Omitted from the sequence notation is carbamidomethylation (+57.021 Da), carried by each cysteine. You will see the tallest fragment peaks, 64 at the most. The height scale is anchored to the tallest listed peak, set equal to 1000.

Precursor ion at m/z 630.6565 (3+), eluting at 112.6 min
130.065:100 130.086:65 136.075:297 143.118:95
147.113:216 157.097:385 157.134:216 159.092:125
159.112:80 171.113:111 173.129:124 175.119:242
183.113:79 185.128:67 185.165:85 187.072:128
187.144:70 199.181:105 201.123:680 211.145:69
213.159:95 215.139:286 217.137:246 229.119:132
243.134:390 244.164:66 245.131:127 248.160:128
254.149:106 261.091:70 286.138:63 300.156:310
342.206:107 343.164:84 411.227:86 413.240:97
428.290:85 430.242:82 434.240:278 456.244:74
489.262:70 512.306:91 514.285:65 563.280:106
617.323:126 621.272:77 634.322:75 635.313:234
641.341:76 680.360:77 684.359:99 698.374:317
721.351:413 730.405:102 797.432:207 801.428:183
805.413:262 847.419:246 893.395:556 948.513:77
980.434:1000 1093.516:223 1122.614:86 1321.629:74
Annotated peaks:
147.113,y1
248.160,y2
434.240,y3
563.280,y4
634.322,y5
721.351,y6
893.395,y8
980.434,y9
1093.516,y10
1321.629,y12
157.097,b2
286.138,b3
343.164,b4
456.244,b5
698.374,b7
797.432,b8
130.086,y1-17
680.360,b7-18
143.118,int. GI-28
171.113,int. GI
173.129,int. LS-28
183.113,int. LS-18
185.165,int. VL-28
187.072,int. EG
201.123,int. LS
213.159,int. VL
215.139,int. IE-28
229.119,int. VE
243.134,int. IE
300.156,int. EGI
413.240,int. EGII
159.092,W immonium
Peptide: GVEGIIEVLSGDSAEWTK [0.99]
Mods: none
Molecular formula: C83H132N20O30
Precursor error: +3.1 ppm
Bonds covered: 15 of 17
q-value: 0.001

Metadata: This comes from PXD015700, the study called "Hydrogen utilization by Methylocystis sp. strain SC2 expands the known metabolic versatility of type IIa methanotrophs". Species: Methylocystis hydrogenophila. Sample conditions: strain: SC2; material: cells. Digested with trypsin. The peptides were measured on Q Exactive.